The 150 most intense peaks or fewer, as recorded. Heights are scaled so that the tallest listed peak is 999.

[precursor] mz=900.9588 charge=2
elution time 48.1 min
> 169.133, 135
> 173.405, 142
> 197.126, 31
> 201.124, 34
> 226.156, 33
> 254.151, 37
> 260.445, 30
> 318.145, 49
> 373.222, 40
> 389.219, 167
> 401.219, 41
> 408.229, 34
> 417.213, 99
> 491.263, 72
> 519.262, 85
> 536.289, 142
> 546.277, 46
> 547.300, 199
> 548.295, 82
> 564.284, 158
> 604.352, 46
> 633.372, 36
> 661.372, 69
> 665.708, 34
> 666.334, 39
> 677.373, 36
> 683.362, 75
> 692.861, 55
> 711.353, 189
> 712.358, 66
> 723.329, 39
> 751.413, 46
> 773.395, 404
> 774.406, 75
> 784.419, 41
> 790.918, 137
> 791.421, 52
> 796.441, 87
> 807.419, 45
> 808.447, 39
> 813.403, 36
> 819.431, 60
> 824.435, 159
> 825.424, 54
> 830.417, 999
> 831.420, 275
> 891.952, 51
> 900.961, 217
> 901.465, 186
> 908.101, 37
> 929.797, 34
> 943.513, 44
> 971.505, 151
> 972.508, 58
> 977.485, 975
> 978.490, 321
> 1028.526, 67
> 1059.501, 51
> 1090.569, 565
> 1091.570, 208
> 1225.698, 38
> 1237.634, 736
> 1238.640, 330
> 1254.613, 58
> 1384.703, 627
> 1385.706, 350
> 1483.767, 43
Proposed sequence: YGPVFFLFGPEPQFR 99%
Mods: none; Chemical formula: C91H121N19O20; Calculated monoisotopic mass: 1799.9035 Da; Share of listed intensity explained: 86%; Backbone bonds with an ion: 10 of 14; Protein: PAC2 family protein (FEAC_07250, A0A0D8FWE7); Precursor neutral mass: 1799.903 Da; Order not shown by the fragments: P10-E11, P12-R15
Identified fragments: y7+ = 830.42, y8+ = 977.49, y10+ = 1237.63, y11+ = 1384.70, y9+ = 1090.57, y6+ = 773.40, y11+ iso1 = 1385.71, y10+ iso1 = 1238.64, y8+ iso1 = 978.49, y7+ iso1 = 831.42, prec++ = 900.96, y9+ iso1 = 1091.57, y4+ = 547.30, b6+ = 711.35, prec++ iso1 = 901.47, a4+ = 389.22, b7+ = 824.44, b5+ = 564.28, b8+ = 971.51, a5+ = 536.29, y13++ = 790.92, b4+ = 417.21, a7+ = 796.44, y6+ iso1 = 774.41, int. PVFF = 491.26, b9+ = 1028.53, b6+ iso1 = 712.36, y14++ = 819.43, b11+ = 1254.61, b8+ iso1 = 972.51, y11++ = 692.86, y13++ iso1 = 791.42, prec-H2O++ = 891.95, b3+ = 318.15, b5-H2O+ = 546.28, int. PVFFL = 604.35, a8+ = 943.51, y12+ = 1483.77, int. GPVF = 401.22, int. GPV = 254.15, int. FFL = 408.23

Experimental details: Organism of origin: Ferrimicrobium acidiphilum DSM 19497. Sample details: strain: DSM 19497; material: cells. Cleavage enzyme: trypsin. The peptide ions were fragmented by HCD; the mass spectrometer was Orbitrap Fusion.